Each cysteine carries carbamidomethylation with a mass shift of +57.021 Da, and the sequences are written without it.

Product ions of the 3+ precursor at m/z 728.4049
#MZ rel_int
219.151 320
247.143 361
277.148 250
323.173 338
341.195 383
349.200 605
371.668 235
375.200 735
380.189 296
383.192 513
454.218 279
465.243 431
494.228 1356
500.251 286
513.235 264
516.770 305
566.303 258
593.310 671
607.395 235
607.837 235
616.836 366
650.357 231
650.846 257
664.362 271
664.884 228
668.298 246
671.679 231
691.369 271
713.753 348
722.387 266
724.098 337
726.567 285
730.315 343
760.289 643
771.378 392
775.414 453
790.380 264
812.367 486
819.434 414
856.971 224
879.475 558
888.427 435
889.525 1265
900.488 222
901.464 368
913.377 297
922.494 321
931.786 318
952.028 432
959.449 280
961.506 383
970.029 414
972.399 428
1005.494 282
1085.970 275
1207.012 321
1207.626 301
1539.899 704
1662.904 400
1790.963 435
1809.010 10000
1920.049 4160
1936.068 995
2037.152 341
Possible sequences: {"FVQPGDLVLSHTPGQPLHIK": "45%", "anything else": "55%"}
Neutral mass: 2182.193 Da
Ion assignments: y17 = 1809.01; y18-NH3 = 1920.05; y8 = 889.53; b3 = 375.20; y14 = 1539.90; internal-PGDL = 383.19; b2 = 247.14; a2 = 219.15; y5 = 607.40; y11(2+) = 607.84

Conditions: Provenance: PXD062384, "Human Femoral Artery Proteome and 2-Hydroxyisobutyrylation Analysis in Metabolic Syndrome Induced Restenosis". Organism(s): Homo sapiens. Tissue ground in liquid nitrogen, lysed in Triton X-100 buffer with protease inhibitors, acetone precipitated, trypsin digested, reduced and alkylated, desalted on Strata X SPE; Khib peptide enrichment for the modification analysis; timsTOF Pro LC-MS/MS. Digest: trypsin. The measurements were made on timsTOF Pro. Note that fragments of known charge are reported as if singly charged.